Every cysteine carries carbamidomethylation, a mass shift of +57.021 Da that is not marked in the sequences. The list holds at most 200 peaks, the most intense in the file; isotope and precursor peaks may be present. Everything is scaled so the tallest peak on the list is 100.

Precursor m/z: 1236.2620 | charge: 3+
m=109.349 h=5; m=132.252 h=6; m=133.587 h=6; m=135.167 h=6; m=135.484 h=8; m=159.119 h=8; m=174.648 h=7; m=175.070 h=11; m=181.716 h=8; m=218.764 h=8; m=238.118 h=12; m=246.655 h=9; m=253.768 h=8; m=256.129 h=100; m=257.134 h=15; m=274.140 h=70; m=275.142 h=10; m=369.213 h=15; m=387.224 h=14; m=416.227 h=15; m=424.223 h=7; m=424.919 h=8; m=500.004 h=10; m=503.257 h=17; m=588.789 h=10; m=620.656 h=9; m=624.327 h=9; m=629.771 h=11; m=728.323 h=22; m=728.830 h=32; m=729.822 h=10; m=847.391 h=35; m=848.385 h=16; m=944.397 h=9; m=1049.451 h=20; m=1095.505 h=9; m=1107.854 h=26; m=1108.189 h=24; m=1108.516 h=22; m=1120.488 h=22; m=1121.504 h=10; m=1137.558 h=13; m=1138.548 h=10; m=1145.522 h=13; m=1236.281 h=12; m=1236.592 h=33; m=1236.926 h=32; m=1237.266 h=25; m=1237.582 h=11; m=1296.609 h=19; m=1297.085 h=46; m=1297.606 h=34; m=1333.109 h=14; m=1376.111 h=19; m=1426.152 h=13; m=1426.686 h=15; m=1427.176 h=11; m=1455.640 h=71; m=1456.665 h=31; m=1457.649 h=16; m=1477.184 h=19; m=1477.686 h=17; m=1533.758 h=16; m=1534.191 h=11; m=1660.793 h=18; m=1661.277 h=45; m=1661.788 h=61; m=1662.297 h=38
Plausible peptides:
- SSVLPSALTTSAPSSAVSVVSSVDPTHASDTGGESPGSR plus a sodium ion in place of a proton (+21.982 Da), site not determined (0.40)
Neutral mass: 3705.764 Da
Peak identities:
256.129,b3-18
1455.640,y15
274.140,b3
847.391,y9
728.830,y15(2+)+i
728.323,y15(2+)
1120.488,y12
1049.451,y11
1296.609,y27(2+)
1660.793,y35(2+)
503.257,y5
416.227,y4
369.213,b4-18
257.134,b3-18+i
387.224,b4
1426.152,y30(2+)
175.070,b2
275.142,b3+i
944.397,y10-18

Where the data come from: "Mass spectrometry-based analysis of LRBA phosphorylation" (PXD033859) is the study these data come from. The sample was prepared from Mus musculus. Anti-Myc bead pull-down, SDS-PAGE gel band excision, reduction/alkylation, digestion with trypsin, chymotrypsin or elastase, C18 nanoLC, Orbitrap Fusion Lumos data-dependent MS/MS. Conditions of this sample: strain: HEK293T; extract: trypsin digest. The digestion used trypsin. Instrument for these spectra: Orbitrap Fusion Lumos.